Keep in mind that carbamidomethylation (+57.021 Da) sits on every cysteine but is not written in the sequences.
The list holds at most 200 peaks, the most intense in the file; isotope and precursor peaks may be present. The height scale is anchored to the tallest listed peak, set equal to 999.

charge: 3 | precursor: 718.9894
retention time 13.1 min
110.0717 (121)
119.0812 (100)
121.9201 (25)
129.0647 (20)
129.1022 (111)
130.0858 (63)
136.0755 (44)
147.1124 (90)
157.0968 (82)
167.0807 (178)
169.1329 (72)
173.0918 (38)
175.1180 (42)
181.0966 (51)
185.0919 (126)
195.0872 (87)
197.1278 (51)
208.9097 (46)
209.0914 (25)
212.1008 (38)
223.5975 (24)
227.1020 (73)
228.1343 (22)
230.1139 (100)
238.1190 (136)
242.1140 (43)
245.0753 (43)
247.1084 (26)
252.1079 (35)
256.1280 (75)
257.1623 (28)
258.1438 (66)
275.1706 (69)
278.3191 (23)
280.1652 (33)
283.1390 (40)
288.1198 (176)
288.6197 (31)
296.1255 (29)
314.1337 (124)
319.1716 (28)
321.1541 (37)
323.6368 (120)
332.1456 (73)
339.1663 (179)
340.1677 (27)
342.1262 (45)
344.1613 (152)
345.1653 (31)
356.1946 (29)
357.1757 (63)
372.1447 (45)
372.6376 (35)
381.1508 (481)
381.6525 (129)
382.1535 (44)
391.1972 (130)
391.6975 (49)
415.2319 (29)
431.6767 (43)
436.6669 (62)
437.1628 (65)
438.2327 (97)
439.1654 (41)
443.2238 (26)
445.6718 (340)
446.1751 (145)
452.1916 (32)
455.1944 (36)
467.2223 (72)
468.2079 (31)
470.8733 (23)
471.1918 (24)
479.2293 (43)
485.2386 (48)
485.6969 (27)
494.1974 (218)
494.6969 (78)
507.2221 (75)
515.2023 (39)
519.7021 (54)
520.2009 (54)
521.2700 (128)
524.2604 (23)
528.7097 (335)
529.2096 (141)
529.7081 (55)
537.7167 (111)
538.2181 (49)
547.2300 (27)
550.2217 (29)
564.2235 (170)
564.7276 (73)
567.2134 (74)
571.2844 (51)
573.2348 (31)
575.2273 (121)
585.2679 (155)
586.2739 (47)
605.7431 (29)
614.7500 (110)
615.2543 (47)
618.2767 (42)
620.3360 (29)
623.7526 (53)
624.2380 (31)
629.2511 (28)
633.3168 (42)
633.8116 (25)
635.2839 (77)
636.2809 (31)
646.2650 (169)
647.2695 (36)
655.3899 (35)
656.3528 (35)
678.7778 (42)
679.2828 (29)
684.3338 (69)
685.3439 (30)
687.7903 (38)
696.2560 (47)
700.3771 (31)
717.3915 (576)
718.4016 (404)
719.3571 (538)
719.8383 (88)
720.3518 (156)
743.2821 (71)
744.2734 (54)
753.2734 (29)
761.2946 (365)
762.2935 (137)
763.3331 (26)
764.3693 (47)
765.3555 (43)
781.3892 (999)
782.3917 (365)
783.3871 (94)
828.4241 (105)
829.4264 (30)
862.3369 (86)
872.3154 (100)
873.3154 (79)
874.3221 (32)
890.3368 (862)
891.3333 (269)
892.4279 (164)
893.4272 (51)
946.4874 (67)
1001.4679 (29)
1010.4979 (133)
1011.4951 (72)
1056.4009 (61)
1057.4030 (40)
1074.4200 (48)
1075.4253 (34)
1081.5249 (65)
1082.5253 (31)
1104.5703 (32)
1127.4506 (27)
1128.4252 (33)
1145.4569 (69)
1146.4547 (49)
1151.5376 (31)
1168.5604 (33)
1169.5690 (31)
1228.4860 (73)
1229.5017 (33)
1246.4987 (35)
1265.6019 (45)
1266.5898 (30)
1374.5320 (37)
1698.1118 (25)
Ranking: {"HGHNEADEPSATQPVM(+15.99)YQK": 0.99}
Mods: oxidation on M16 | Formula: C90H135N27O33S | Precursor error: +1.3 ppm | Share of listed intensity explained: 78% | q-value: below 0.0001 | Precursor neutral mass: 2153.946 Da | Residues whose order the peaks leave open: H1-G2
Fragment annotation:
147.1124: y1
275.1706: y2
438.2327: y3
585.2679: y4
684.3338: y5
781.3892: y6
391.1972: y6++
1010.4979: y8
1081.5249: y9
1168.5604: y10
633.3168: y11++
195.0872: b2
332.1456: b3
223.5975: b4++
575.2273: b5
288.1198: b5++
646.2650: b6
323.6368: b6++
761.2946: b7
381.1508: b7++
890.3368: b8
445.6718: b8++
494.1974: b9++
1074.4200: b10
537.7167: b10++
1145.4569: b11
573.2348: b11++
1246.4987: b12
623.7526: b12++
687.7903: b13++
129.1022: y1-H2O
130.0858: y1-NH3
257.1623: y2-H2O
258.1438: y2-NH3
521.2700: y4-CH4SO
620.3360: y5-CH4SO
717.3915: y6-CH4SO
764.3693: y6-NH3
892.4279: y7-NH3
1104.5703: y10-CH4SO
1151.5376: y10-NH3
314.1337: b3-H2O
743.2821: b7-H2O
744.2734: b7-NH3
372.1447: b7-H2O++
372.6376: b7-NH3++
436.6669: b8-H2O++
437.1628: b8-NH3++
1056.4009: b10-H2O
528.7097: b10-H2O++
1127.4506: b11-H2O
1128.4252: b11-NH3
564.2235: b11-H2O++
1228.4860: b12-H2O
614.7500: b12-H2O++
678.7778: b13-H2O++
618.2767: a6
862.3369: a8
157.0968: internal PS-CO
167.0807: internal PS-H2O
169.1329: internal PV-CO
173.0918: internal AT
185.0919: internal PS
197.1278: internal PV
209.0914: internal EP-H2O
212.1008: internal TQ-H2O
227.1020: internal EP
230.1139: internal TQ
238.1190: internal PSA-H2O
245.0753: internal DE
247.1084: internal VM(+15.99)
252.1079: internal HN
256.1280: internal PSA
342.1262: internal DEP
344.1613: internal PVM(+15.99)
357.1757: internal PSAT
439.1654: internal M(+15.99)YQ
507.2221: internal PVM(+15.99)Y
635.2839: internal PVM(+15.99)YQ
110.0717: Imm-H
136.0755: Imm-Y
288.6197: b5++ isotope
345.1653: internal PVM(+15.99) isotope
381.6525: b7++ isotope
382.1535: b7++ 2nd isotope
391.6975: y6++ isotope
446.1751: b8++ isotope
494.6969: b9++ isotope
529.2096: b10-H2O++ isotope
529.7081: b10-H2O++ 2nd isotope
538.2181: b10++ isotope
564.7276: b11-H2O++ isotope
586.2739: y4 isotope
615.2543: b12-H2O++ isotope
647.2695: b6 isotope
679.2828: b13-H2O++ isotope
718.4016: y6-CH4SO isotope
762.2935: b7 isotope
782.3917: y6 isotope
891.3333: b8 isotope
893.4272: y7-NH3 isotope
1011.4951: y8 isotope
1057.4030: b10-H2O isotope
1075.4253: b10 isotope
1082.5253: y9 isotope
1146.4547: b11 isotope
1169.5690: y10 isotope

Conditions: Enzyme used for proteolysis: trypsin. Note that the data were acquired on Q Exactive with HCD fragmentation.